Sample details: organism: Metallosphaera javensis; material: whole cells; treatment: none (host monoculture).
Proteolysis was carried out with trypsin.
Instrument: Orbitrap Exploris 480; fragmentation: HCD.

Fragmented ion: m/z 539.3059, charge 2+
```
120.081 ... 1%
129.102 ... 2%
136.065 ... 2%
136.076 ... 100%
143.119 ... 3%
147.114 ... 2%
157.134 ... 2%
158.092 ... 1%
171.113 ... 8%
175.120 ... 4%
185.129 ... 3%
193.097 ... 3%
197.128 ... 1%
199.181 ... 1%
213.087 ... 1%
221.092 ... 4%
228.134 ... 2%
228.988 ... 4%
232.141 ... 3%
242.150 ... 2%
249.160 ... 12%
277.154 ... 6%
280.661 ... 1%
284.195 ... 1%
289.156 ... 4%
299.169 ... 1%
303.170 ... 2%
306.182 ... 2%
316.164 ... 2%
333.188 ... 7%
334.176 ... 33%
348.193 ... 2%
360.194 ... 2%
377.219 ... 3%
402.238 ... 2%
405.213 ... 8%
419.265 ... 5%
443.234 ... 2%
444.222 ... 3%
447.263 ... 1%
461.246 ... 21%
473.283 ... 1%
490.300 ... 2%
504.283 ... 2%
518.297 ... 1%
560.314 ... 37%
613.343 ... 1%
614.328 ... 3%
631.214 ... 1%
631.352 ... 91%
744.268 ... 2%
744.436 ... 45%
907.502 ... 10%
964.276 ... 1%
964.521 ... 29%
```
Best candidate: LGYLAVQTGR (near certain)
Modified residues: none
Molecular formula: C48H80N14O14
Calculated monoisotopic mass: 1076.5978 Da
Matched intensity: 93%
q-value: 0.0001
Measured neutral mass: 1076.597 Da
Ion assignments: 136.076 = imm. Y; 631.352 = y6; 744.436 = y7; 560.314 = y5; 334.176 = b3; 964.521 = y9; 461.246 = y4; 249.160 = YL-CO internal; 907.502 = y8; 171.113 = b2; 405.213 = GYLA internal; 333.188 = y3; 277.154 = YL internal; 419.265 = a4; 221.092 = GY internal; 175.120 = y1; 193.097 = GY-CO internal; 232.141 = y2; 143.119 = a2; 444.222 = y4-NH3; 614.328 = y6-NH3; 185.129 = LA internal; 316.164 = b3-H2O; 443.234 = y4-H2O; 490.300 = a5; 228.134 = VQ internal; 306.182 = a3; 348.193 = YLA internal; 157.134 = LA-CO internal; 447.263 = b4; 518.297 = b5; 299.169 = AVQ internal; 280.661 = y5^2+; 158.092 = y1-NH3; 284.195 = LAV internal; 613.343 = y6-H2O